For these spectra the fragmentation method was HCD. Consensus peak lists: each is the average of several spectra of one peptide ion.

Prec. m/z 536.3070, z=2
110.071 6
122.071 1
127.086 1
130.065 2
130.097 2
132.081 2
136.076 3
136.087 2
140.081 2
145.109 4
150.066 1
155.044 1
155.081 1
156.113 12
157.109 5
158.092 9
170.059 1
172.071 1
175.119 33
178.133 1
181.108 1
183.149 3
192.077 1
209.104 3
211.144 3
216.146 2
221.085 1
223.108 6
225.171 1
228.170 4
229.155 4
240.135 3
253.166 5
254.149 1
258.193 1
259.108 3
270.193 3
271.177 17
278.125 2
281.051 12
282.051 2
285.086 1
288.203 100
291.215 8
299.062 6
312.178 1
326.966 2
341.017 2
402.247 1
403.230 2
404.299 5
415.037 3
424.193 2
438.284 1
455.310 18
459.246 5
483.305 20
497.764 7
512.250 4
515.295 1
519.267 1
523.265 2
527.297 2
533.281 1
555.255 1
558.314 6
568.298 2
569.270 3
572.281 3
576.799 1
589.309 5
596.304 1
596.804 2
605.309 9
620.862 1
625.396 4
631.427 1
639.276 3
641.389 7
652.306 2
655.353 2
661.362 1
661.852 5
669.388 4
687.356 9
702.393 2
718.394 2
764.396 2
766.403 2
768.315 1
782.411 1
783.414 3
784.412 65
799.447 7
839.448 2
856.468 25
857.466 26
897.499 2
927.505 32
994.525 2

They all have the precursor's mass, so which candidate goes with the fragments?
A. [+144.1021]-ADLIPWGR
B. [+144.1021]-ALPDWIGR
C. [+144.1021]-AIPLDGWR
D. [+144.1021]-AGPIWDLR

Final answer: D, [+144.1021]-AGPIWDLR. b and y ion matches: 4 for A, 4 for B, 4 for C and 12 for D.

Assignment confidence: firm
Assignments: y2 = 288.20; b6 = 784.41; y1 = 175.12; y7 13C = 857.47; y7 = 856.47; b4 = 483.31; a4 = 455.31; y2-NH3 = 271.18; y1-NH3 = 158.09; a5 = 641.39; y6 = 799.45; y4 = 589.31; y1-H2O = 157.11; internal PIWD = 512.25; b5 = 669.39; tag ion = 145.11; y2-H2O = 270.19; internal PI-CO = 183.15; y4-NH3 = 572.28; internal PI = 211.14; p-H2O(2+) = 527.30; y7-NH3 = 839.45; b1 = 216.15; y3 = 403.23; b7 = 897.50; b6-H2O = 766.40; y5 = 702.39; internal GP = 155.08; internal GP-CO = 127.09